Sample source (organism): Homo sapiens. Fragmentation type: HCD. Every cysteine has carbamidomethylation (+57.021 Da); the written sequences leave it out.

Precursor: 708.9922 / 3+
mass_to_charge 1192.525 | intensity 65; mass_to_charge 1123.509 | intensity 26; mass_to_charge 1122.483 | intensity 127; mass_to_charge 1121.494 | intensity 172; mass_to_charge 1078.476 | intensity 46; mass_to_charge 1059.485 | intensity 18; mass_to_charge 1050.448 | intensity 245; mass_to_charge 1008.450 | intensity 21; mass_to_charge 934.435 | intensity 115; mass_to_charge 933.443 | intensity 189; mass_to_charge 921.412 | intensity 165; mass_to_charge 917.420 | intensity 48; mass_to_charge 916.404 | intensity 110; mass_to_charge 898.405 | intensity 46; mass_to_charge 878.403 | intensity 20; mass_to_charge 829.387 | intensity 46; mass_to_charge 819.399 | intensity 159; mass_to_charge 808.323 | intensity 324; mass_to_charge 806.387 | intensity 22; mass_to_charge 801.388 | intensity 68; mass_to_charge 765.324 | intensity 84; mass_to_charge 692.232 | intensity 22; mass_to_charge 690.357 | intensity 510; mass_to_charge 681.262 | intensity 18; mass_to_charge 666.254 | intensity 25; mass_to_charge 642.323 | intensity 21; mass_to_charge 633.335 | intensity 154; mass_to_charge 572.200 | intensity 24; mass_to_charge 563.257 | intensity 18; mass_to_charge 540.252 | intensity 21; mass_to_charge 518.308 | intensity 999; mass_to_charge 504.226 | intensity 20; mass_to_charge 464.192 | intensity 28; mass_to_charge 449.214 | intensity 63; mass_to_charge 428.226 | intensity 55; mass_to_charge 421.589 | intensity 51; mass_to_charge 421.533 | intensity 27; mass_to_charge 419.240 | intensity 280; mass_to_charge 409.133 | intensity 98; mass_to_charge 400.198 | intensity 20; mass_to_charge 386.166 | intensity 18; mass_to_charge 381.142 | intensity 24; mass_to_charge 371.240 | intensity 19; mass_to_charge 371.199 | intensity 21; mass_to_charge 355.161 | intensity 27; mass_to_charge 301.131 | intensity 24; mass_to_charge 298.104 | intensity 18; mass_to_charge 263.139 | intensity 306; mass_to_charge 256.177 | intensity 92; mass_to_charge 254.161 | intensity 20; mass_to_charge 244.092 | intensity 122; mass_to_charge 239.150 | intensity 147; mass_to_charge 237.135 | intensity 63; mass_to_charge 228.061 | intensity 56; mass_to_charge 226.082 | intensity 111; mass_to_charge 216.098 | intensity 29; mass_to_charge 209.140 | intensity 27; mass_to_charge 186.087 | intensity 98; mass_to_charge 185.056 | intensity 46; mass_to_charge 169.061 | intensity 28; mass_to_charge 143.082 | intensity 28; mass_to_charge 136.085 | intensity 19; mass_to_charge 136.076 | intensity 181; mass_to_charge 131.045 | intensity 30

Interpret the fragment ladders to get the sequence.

Precursor record: m/z 708.9922 | charge 3+ | neutral mass 2123.955 Da.

For the y series, read from the C-terminus and start from water plus a proton (19.018):
y2 263.139: +244.121 = a gap (could be F + P, or L/I + M, in either order)
y3 419.240: +156.101 = R
y4 518.308: +99.068 = V
y5 633.335: +115.027 = D
y6 690.357: +57.022 = G
y7 819.399: +129.042 = E
y8 933.443: +114.044 = N
The gap from the last y ion to the whole peptide (MH+) is 1191.52, which corresponds to residues left unassigned

b ions in order from the N-terminus, measured from a proton (1.007):
b1 131.045: +130.038 = S with the terminal +43.01
b3 409.133: +278.088 = a gap (could be D + Y, or M + M(+15.99), in either order)
b4 572.200: +163.067 = Y
b6 808.323: +236.123 = a gap (could be H + V, in either order)
b7 921.412: +113.089 = L/I
b8 1050.448: +129.036 = E
b9 1121.494: +71.046 = A
b10 1192.525: +71.031 = A

That gives [+43.0058]-S[278.088]Y[236.123]LEAANEGDVR[244.121]; these steps do not settle the rest. Any L could be I.

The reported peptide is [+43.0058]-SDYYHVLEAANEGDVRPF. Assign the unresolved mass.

Gap 278.088 -> DY (278.090)
Gap 236.123 -> HV (236.127)
Gap 244.121 -> PF (244.121)
The whole peptide comes to 2123.955 Da, against 2123.955 measured.

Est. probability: 0.99
Labelled peaks: 131.045 [b1], 136.076 [imm(Y)], 143.082 [int AA], 186.087 [int AN], 209.140 [int HV-28], 216.098 [int NE-28], 226.082 [int NE-18], 228.061 [b2-18], 237.135 [int HV], 244.092 [int NE], 254.161 [int RP], 256.177 [int VR], 263.139 [y2], 301.131 [int YH], 381.142 [a3], 386.166 [int EAAN], 400.198 [int YHV], 409.133 [b3], 419.240 [y3], 428.226 [int GDVR], 464.192 [int YYH], 518.308 [y4], 572.200 [b4], 633.335 [y5], 690.357 [y6], 801.388 [y7-18], 808.323 [b6], 819.399 [y7], 921.412 [b7], 933.443 [y8], 1050.448 [b8], 1121.494 [b9], 1192.525 [b10]